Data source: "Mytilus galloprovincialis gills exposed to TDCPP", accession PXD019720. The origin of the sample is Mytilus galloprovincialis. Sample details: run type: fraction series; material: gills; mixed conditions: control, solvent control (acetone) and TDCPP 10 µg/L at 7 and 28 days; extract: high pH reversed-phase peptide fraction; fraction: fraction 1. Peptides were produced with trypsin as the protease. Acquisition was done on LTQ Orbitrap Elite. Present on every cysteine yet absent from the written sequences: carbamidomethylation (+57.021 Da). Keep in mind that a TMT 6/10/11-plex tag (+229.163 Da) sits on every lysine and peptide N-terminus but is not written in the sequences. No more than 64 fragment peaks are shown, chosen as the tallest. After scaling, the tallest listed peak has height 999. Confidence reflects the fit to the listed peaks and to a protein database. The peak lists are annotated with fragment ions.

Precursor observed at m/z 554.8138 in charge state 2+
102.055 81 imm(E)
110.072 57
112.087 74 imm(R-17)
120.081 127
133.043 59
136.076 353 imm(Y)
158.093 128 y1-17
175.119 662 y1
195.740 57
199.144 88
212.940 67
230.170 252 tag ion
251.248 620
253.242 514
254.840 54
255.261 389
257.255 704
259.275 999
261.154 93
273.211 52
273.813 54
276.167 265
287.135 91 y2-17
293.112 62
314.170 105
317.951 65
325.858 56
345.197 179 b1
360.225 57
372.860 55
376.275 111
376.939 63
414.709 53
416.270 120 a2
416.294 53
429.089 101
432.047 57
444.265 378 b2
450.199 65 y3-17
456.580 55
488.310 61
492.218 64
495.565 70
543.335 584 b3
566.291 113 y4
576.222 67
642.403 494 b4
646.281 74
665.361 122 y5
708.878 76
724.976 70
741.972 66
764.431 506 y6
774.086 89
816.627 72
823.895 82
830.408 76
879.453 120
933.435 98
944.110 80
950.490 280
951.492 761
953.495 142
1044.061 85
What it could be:
- DVVVYER | 95%
Share of listed intensity explained: 36% | Bonds covered: 5 of 6 | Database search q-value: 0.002 | Source protein: Adenosine deaminase (MGAL_10B079906, A0A8B6FHJ8) | Protein positions: 45-51 | Species: Mytilus galloprovincialis | Measured neutral mass: 1107.613 Da